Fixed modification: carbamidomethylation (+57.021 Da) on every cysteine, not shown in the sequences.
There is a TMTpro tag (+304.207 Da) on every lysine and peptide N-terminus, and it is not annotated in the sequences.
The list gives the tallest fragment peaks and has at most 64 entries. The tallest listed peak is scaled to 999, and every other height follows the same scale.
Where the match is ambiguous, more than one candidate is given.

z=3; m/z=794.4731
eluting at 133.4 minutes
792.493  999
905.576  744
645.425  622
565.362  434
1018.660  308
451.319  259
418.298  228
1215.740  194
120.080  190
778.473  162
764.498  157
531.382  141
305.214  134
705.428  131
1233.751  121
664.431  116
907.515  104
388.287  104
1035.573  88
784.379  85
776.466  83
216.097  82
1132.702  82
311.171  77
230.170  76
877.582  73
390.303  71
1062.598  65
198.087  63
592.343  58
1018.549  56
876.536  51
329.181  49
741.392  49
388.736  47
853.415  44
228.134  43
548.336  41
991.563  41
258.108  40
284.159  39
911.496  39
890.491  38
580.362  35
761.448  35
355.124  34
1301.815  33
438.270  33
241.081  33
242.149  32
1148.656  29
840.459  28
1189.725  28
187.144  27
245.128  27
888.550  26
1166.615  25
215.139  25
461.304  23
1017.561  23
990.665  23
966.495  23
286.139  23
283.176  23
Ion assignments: 120.080: imm(F); 187.144: int TL-CO; 198.087: int NT-H2O; 215.139: int TL; 216.097: int NT; 228.134: int LN; 242.149: int LQ; 258.108: int QE; 305.214: tag ion; 311.171: int LNT-H2O; 329.181: int LNT; 390.303: a1; 418.298: b1; 451.319: y1; 531.382: b2; 548.336: y2-NH3; 565.362: y2; 645.425: b3; 664.431: y3; 761.448: y4-NH3; 764.498: a4; 778.473: y4; 792.493: b4; 877.582: a5; 888.550: b5-NH3; 890.491: y5-NH3; 905.576: b5; 907.515: y5; 990.665: a6; 1017.561: y6-H2O; 1018.549: y6-NH3; 1018.660: b6; 1035.573: y6; 1132.702: b7; 1148.656: y7; 1215.740: b8-H2O; 1233.751: b8
Shortlist:
1. ILNFLLNTLQENVNK | firm
Chemical formula: C96[13C]14H183N23[15N]4O30
Calculated monoisotopic mass: 2380.3975 Da
Mass error: -0.0 ppm
Share of listed intensity explained: 82%
Backbone bonds with an ion: 14 of 14
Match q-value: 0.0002
Species: Mus musculus
Residues the ladder does not order: none

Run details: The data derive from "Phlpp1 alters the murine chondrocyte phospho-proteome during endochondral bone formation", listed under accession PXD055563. This one is from Mus musculus. Sample details: material: chondrocytes; extract: total protein (unenriched); fraction: 03. The sample was digested using trypsin. Data acquired on Orbitrap Fusion Lumos.